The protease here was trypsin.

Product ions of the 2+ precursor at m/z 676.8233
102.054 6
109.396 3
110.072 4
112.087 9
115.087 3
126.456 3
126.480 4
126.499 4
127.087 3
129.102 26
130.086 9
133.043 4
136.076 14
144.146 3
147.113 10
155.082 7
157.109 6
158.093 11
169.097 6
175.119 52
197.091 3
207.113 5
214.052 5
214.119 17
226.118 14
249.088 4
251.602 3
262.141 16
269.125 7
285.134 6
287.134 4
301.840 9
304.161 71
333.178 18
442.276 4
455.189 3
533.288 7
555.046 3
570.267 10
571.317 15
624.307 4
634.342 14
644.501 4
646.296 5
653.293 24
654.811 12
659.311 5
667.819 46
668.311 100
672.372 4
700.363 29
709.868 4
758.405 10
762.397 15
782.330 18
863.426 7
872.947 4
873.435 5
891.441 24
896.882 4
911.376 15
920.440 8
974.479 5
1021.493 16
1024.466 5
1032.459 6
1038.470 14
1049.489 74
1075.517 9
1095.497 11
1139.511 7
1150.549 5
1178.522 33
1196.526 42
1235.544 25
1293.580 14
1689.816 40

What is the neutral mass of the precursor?
The m/z less the proton mass (1.00728), all multiplied by 2, is 1351.632 Da.

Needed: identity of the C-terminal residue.
Arginine [R].

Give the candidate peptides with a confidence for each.
RTAIEEYGEER, 0.99

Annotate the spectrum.
precursor-NH3++ 668.311, b9 1049.489, y2 304.161, y1 175.119, precursor-H2O++ 667.819, y10 1196.526, b10 1178.522, b6 700.363, y5 653.293, y6 782.330, a9 1021.493, y7 911.376, b5 571.317, Y immonium 136.076, y9 1095.497, y1-NH3 158.093, R-NH3 immonium 112.087, b8 920.440, b7 863.426, y1-H2O 157.109, b9-NH3 1032.459, E immonium 102.054, y8 1024.466, y2-NH3 287.134, b4 442.276

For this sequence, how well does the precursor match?
m/z calculated: 676.8257. Resulting error: -3.5 ppm.

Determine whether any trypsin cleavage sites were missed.
Total missed: 1 (after R1).

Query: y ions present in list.
y1, y2, y5, y6, y7, y8, y9 and y10.

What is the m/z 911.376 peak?
The ion y7 gives the peak at m/z 911.376; it corresponds to the last 7 residues (EEYGEER), charge 1+.